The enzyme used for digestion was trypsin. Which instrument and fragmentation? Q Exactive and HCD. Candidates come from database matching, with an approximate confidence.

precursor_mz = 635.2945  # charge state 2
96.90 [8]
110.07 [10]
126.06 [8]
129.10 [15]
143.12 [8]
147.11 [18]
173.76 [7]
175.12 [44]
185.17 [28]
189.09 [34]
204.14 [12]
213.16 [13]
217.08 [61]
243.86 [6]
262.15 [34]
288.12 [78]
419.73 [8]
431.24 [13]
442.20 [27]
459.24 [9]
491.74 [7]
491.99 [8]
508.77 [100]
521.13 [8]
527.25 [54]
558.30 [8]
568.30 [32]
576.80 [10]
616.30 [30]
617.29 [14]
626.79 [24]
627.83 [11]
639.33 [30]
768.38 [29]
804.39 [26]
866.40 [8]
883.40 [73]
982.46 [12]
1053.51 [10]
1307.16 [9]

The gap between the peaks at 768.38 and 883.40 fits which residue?
With a residue mass of 115.03, aspartate (D) matches the gap of 115.02.

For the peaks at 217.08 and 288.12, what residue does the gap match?
Gap: 71.04 | Match: alanine (A) | Residue mass: 71.04

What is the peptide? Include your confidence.
- SEAVDEAHQQR, confident, 99%

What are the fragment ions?
175.12 → y(1)
431.24 → y(3)
568.30 → y(4)
639.33 → y(5)
768.38 → y(6)
883.40 → y(7)
442.20 → y(7)++
982.46 → y(8)
491.74 → y(8)++
1053.51 → y(9)
527.25 → y(9)++
217.08 → b(2)
288.12 → b(3)
189.09 → a(2)
626.79 → precursor-NH3++
110.07 → imm. H